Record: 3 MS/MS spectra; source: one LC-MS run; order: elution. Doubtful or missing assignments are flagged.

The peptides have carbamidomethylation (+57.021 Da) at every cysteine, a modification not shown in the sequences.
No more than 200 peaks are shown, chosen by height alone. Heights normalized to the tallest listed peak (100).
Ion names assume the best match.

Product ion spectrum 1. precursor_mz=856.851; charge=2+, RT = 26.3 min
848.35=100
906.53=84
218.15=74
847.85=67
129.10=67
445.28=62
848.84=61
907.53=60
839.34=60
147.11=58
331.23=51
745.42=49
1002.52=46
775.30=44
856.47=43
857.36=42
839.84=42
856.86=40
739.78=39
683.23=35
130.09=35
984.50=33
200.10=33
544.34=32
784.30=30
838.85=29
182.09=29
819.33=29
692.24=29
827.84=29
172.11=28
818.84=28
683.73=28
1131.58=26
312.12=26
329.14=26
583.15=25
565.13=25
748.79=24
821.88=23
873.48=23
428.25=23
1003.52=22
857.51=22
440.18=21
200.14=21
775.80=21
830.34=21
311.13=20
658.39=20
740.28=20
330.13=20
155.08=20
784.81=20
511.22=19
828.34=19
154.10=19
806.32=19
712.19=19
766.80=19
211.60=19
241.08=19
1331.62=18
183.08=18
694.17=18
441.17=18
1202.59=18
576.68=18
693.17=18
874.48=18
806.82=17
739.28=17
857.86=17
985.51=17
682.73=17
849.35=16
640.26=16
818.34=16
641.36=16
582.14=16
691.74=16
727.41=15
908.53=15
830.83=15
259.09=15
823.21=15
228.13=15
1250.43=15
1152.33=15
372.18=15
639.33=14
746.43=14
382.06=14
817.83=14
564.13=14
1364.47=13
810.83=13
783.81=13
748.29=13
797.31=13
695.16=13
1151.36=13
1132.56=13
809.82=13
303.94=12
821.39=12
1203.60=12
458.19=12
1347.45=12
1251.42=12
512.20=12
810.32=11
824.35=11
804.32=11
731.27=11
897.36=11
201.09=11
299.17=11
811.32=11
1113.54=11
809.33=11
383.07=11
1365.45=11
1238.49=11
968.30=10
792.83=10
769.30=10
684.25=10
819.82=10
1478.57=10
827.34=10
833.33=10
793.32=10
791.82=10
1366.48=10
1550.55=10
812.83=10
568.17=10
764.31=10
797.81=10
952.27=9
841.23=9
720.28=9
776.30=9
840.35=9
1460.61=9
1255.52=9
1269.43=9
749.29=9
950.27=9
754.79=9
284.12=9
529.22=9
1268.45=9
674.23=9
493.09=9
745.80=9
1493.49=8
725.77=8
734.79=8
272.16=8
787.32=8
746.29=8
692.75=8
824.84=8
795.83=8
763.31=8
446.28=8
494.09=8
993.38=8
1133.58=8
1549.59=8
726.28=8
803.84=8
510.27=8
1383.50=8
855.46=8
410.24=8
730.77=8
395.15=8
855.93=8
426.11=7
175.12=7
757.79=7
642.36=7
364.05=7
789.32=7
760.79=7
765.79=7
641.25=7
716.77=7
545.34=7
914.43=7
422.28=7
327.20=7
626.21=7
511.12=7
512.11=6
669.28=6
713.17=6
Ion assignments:
y_1-H2O	129.10
y_1-NH3	130.09
y_1	147.11
a_2	172.11
b_2-H2O	182.09
b_2-NH3	183.08
b_2	200.10
y_2-H2O	200.14
int(EA)	201.09
y_2	218.15
int(NL)	228.13
int(EE-H2O)	241.08
int(EE)	259.09
int(NLA)	299.17
int(EAE-H2O)	312.12
int(VNL)	327.20
int(EAE)	330.13
y_3	331.23
b_3-H2O	364.05
b_3	382.06
y_4-NH3	428.25
y_4	445.28
y_4 isotope	446.28
int(AEEQ)	458.19
b_4-H2O	493.09
y_5	544.34
y_5 isotope	545.34
b_5-H2O	564.13
y_6-NH3	641.36
y_6-NH3 isotope	642.36
y_6	658.39
b_6-H2O	693.17
y_7-H2O	727.41
y_7	745.42
y_7 isotope	746.43
y_13-NH3^2+	748.79
y_13-NH3^2+ isotope	749.29
parent-H2O^2+	847.85
parent-H2O^2+ isotope	848.35
y_8	873.48
y_8 isotope	874.48
b_8-H2O	950.27
y_9-H2O	984.50
y_9-H2O isotope	985.51
y_9	1002.52
y_9 isotope	1003.52
b_10-NH3	1152.33
y_11	1202.59
y_11 isotope	1203.60
b_12-NH3	1365.45
Candidates, best first:
1. QAEEAEEQSNVNLAK, carrying an iron(III) ion in place of three protons (+52.911 Da) at an undetermined site, strong
Precursor neutral mass: 1711.687 Da

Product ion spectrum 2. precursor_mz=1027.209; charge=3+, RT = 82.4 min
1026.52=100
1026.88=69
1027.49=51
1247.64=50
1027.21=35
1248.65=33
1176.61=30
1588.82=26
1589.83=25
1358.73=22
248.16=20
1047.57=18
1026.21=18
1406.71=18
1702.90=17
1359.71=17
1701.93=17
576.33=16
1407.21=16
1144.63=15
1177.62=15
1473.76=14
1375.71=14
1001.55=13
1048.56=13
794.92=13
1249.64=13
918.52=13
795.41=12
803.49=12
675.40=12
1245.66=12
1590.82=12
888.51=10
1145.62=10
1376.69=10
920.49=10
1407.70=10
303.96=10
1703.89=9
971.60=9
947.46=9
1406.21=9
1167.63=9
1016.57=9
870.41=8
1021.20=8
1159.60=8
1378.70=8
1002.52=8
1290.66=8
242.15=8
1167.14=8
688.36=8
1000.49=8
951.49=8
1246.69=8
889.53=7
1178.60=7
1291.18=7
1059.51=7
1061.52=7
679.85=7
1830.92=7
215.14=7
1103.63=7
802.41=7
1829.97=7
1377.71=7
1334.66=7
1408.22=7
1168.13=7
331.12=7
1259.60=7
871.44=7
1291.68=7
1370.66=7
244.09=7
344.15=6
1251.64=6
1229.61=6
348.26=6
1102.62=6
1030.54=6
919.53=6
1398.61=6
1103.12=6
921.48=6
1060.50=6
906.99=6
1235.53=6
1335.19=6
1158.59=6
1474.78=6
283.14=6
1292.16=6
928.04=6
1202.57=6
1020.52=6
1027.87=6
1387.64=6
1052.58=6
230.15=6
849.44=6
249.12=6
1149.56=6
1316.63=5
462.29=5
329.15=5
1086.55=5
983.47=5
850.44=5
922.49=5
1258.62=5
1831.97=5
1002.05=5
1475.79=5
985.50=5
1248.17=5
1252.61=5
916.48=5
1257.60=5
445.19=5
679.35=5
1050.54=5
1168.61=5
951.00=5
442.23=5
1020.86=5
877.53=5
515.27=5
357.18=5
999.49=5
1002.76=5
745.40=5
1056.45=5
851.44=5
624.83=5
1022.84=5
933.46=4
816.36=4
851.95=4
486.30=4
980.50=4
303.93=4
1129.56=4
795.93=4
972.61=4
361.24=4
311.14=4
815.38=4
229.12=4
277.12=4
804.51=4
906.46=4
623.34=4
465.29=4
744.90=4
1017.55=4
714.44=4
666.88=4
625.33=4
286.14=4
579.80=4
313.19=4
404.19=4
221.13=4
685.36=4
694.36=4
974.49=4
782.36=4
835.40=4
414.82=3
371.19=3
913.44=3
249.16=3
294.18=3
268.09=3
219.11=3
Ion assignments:
y_11^2+	623.34
y_12-NH3^2+	688.36
y_9-H2O	1000.49
y_18^2+	1016.57
parent^3+	1027.21
b_10-H2O	1030.54
y_20-H2O^2+	1144.63
y_11	1245.66
y_12-NH3	1375.71
Candidates, best first:
1. GATYGKPVHHGVNQLKFARSLQSVAEER, very weak
2. AWAVARLSQTFPNADFAEITKLATDLTK with an M+1 precursor, very weak
Precursor neutral mass: 3078.605 Da

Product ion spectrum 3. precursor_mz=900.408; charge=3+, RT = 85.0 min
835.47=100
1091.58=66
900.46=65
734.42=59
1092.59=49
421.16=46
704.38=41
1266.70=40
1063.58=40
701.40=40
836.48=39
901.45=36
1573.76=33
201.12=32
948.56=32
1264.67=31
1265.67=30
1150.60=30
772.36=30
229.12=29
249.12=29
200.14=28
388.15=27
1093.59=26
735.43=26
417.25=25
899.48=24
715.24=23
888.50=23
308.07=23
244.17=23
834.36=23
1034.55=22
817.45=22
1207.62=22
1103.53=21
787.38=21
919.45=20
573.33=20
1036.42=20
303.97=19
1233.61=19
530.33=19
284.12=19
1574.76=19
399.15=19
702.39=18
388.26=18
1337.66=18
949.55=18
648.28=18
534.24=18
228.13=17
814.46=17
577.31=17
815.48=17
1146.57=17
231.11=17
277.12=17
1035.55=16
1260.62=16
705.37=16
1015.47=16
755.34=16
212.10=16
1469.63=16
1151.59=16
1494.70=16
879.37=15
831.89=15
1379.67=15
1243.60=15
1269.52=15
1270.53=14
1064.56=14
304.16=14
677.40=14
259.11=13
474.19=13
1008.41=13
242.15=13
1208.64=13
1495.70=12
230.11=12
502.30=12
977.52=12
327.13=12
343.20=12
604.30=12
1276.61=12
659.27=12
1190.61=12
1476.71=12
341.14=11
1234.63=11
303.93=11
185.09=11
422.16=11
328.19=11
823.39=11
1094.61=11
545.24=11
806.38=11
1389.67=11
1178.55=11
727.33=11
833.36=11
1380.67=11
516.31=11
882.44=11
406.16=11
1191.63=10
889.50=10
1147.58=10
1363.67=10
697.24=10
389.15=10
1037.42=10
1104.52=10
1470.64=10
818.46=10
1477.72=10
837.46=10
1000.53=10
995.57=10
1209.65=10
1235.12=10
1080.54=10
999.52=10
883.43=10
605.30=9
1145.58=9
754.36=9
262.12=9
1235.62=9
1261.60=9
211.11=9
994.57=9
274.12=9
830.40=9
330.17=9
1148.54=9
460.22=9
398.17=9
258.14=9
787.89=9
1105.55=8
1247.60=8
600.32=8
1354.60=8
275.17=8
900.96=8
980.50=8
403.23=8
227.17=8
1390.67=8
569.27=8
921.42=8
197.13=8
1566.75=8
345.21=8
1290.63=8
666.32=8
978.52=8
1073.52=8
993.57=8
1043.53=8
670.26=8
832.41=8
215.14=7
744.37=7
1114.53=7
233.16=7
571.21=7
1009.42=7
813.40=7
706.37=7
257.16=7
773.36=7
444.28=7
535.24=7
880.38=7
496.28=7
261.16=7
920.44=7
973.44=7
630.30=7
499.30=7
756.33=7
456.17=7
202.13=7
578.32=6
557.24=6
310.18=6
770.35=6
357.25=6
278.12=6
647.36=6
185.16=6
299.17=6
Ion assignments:
int(DPA)	284.12
y_2	304.16
b_2	308.07
int(DPAD)	399.15
y_3	417.25
b_3	421.16
b_3 isotope	422.16
y_4	530.33
b_4	534.24
b_5	648.28
y_5	677.40
y_6	734.42
y_7-H2O	817.45
y_16-NH3^2+	823.39
y_16^2+	831.89
b_6	834.36
y_7	835.47
y_7 isotope	836.48
y_8	948.56
b_8	1036.42
b_8 isotope	1037.42
y_9	1063.58
y_10	1150.60
y_11-NH3	1190.61
y_11	1207.62
y_12	1264.67
y_12 isotope	1265.67
y_13	1379.67
y_13 isotope	1380.67
y_14-H2O	1476.71
y_14-H2O isotope	1477.72
y_14	1494.70
y_14 isotope	1495.70
Candidates, best first:
1. M(+15.99)CLLNWSDPADDGGSDITGFIIER with an M+1 precursor, very strong
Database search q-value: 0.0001; Precursor neutral mass: 2698.202 Da (M+1 peak)

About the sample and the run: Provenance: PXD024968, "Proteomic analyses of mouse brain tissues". The sample was prepared from Mus musculus. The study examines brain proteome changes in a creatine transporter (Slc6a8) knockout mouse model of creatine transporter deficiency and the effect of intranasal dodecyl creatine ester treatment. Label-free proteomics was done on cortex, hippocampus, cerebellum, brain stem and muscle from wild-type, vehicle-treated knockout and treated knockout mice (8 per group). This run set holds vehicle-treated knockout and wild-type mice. Proteolytic enzyme: trypsin. MS instrument: Q Exactive HF | fragmentation: HCD.